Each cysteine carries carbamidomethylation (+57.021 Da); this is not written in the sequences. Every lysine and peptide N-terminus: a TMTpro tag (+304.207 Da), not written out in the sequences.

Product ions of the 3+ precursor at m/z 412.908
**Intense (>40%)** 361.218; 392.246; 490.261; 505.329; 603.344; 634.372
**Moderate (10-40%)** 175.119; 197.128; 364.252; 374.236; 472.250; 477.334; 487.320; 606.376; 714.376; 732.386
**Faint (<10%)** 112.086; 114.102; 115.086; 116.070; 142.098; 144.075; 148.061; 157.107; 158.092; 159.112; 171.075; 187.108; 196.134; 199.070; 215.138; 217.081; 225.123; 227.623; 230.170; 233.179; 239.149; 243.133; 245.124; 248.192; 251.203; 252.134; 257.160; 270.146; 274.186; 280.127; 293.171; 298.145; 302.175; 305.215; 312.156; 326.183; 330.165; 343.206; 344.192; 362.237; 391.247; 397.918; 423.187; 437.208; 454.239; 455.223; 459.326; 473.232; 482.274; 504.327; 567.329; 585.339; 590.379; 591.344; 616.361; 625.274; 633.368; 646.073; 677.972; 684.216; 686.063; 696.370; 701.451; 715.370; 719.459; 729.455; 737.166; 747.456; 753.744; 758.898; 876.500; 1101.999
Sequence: SIELESVR
ID confidence: almost certain, 99%
Chemical formula: C47[13C]7H94N12[15N]2O18
Share of listed intensity explained: 85%
Bonds covered: 7 of 7
From protein: Neurofilament medium polypeptide (NEFM, P07197)
Neutral mass: 1235.702 Da
Interpreted peaks: {"imm. R-NH3": 112.086, "y1-H2O": 157.107, "y1-NH3": 158.092, "internal SV-CO": 159.112, "y1": 175.119, "internal SV": 187.108, "internal ES-H2O": 199.070, "internal IE-CO": 215.138, "internal ES": 217.081, "internal IE-H2O": 225.123, "internal IE": 243.133, "y2-NH3": 257.160, "y2": 274.186, "y5-H2O++": 293.171, "y5++": 302.175, "intact tag": 305.215, "internal LES-H2O": 312.156, "internal LES": 330.165, "y3-H2O": 343.206, "y3-NH3": 344.192, "y3": 361.218, "a1": 364.252, "b1": 392.246, "y4-H2O": 472.250, "y4-NH3": 473.232, "a2": 477.334, "b2-H2O": 487.320, "y4": 490.261, "b2": 505.329, "y5-H2O": 585.339, "y5": 603.344, "a3": 606.376, "b3-H2O": 616.361, "b3": 634.372, "y6-H2O": 714.376, "a4": 719.459, "y6": 732.386, "b4": 747.456, "b5": 876.500}

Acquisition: This one is from Homo sapiens. Sample details: run type: fraction series; material: spinal cord tissue; extract: high-pH reversed-phase peptide fraction; fraction: 57. The protease here was trypsin. MS2 spectra: HCD, acquired on Orbitrap Astral.